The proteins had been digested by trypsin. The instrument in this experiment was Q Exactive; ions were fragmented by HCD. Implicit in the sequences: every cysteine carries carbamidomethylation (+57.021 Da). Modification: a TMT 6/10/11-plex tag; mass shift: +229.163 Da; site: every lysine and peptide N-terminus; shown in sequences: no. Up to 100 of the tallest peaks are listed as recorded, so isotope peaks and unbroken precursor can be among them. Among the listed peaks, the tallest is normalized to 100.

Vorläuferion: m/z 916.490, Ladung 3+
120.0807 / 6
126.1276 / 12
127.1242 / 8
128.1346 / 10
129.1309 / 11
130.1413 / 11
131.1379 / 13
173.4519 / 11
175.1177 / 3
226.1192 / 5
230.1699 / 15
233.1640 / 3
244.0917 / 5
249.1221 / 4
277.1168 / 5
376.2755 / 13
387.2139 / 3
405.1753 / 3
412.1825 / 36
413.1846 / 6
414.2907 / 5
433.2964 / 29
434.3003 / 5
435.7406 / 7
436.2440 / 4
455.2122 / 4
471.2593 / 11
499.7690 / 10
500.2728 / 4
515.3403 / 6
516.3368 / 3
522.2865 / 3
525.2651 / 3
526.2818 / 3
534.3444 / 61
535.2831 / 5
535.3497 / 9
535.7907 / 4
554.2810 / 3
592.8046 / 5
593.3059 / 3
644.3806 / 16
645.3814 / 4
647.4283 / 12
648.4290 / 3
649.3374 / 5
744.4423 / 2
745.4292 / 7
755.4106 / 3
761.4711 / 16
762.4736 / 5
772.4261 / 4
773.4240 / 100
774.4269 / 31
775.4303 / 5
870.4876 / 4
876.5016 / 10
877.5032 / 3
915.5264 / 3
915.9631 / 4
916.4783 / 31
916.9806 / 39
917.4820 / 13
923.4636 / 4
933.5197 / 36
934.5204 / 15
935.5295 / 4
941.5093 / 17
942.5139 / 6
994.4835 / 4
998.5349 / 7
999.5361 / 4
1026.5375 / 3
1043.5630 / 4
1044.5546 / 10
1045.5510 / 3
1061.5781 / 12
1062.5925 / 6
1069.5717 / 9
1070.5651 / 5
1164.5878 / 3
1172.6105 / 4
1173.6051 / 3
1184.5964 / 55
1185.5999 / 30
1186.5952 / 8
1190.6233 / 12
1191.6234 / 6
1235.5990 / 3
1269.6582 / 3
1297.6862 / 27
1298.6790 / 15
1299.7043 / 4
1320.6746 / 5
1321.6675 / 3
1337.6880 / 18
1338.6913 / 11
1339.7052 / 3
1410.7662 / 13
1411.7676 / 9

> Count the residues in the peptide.
Number of residues: 22.

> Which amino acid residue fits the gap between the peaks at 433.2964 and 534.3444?
That is a gap of 101.0480, so it matches threonine (T) (residue mass 101.0477).

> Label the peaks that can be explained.
- 376.2755: y1
- 433.2964: y2
- 534.3444: y3
- 647.4283: y4
- 761.4711: y5
- 876.5016: y6
- 933.5197: y7
- 1061.5781: y8
- 1190.6233: y9
- 1337.6880: y10
- 414.2907: b2
- 515.3403: b3
- 644.3806: b4
- 773.4240: b5
- 941.5093: b7
- 998.5349: b8
- 1069.5717: b9
- 1184.5964: b10
- 1297.6862: b11
- 1410.7662: b12
- 516.3368: y3-H2O
- 744.4423: y5-NH3
- 1043.5630: y8-H2O
- 1044.5546: y8-NH3
- 522.2865: y8-H2O++
- 1172.6105: y9-H2O
- 755.4106: b5-H2O
- 745.4292: a5
- 226.1192: internal PAG
- 244.0917: internal GAD
- 249.1221: internal FE-CO
- 277.1168: internal FE
- 405.1753: internal FEQ
- 412.1825: internal PAGAD
- 525.2651: internal PAGADL
- 120.0807: imm(F)
- 230.1699: tag ion
- 126.1276: reporter
- 127.1242: reporter
- 128.1346: reporter
- 129.1309: reporter
- 130.1413: reporter
- 131.1379: reporter
- 413.1846: internal PAGAD isotope
- 434.3003: y2 isotope
- 535.3497: y3 isotope
- 645.3814: b4 isotope
- 648.4290: y4 isotope
- 762.4736: y5 isotope
- 774.4269: b5 isotope
- 775.4303: b5 2nd isotope
- 877.5032: y6 isotope
- 934.5204: y7 isotope
- 935.5295: y7 2nd isotope
- 942.5139: b7 isotope
- 999.5361: b8 isotope
- 1045.5510: y8-NH3 isotope
- 1173.6051: y9-H2O isotope
- 1185.5999: b10 isotope
- 1186.5952: b10 2nd isotope
- 1191.6234: y9 isotope
- 1298.6790: b11 isotope
- 1338.6913: y10 isotope
- 1339.7052: y10 2nd isotope
- 1411.7676: b12 isotope

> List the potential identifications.
ALTEEPAGADLIFEQGDNITGK (prob. 0.99)

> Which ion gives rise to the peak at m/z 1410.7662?
The peak at m/z 1410.7662 comes from b12, that is, the first 12 residues (ALTEEPAGADLI), charge 1+.

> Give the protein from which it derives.
NAD(P)-binding Rossmann-fold superfamily protein (At4g18810, F4JRN8), residues 502 to 523; the same sequence is also encoded elsewhere (other genes: 2).

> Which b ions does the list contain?
b2, b3, b4, b5, b7, b8, b9, b10, b11 and b12.